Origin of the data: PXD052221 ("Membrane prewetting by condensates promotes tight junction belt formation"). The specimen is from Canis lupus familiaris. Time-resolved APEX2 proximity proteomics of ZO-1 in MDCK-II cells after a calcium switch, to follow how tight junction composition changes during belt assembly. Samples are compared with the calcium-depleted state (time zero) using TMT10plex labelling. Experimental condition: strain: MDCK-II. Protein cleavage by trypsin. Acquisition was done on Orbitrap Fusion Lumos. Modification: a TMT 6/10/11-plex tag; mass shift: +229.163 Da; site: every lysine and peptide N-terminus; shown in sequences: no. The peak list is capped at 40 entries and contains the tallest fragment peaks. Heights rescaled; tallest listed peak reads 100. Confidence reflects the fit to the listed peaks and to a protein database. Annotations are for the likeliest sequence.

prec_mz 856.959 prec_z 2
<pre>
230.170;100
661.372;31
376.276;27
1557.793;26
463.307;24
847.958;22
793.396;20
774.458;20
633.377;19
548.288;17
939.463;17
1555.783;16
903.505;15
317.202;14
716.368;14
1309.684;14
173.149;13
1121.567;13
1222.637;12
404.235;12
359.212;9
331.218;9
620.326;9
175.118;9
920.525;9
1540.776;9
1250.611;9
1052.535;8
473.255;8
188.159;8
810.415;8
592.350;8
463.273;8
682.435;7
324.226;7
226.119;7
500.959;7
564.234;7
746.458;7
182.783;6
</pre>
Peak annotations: 376.28 [y_1 +K]; 463.31 [y_2 +S]; 592.35 [y_3 +E]; 810.42 [y_4 +W(diox)]; 939.46 [y_5 +E]; 1309.68 [y_9]; 317.20 [b_1 +S]; 404.24 [b_2 +S]; 548.29 [b_4 +SG]; 661.37 [b_5 +L]; 774.46 [b_6 +L]; 903.51 [b_7 +E]; 1121.57 [b_8 +W(diox)]; 1250.61 [b_9 +E]; 793.40 [y_4-NH3]; 473.26 [b_3-H2O]; 463.27 [a_3]; 633.38 [a_5]; 746.46 [a_6]; 847.96 [precursor-H2O^2]; 230.17 [tag ion]
Leading candidate: SSSGLLEW(diox)ESK, 90%
Mods: dioxidation on W8; Monoisotopic mass: 1711.9034 Da; Cleavages seen: 9 of 10; Protein match: Heteroous nuclear ribonucleoprotein L (HNRNPL, A0A8C0S671); Location: 541-551; Residues the ladder does not order: S3-G4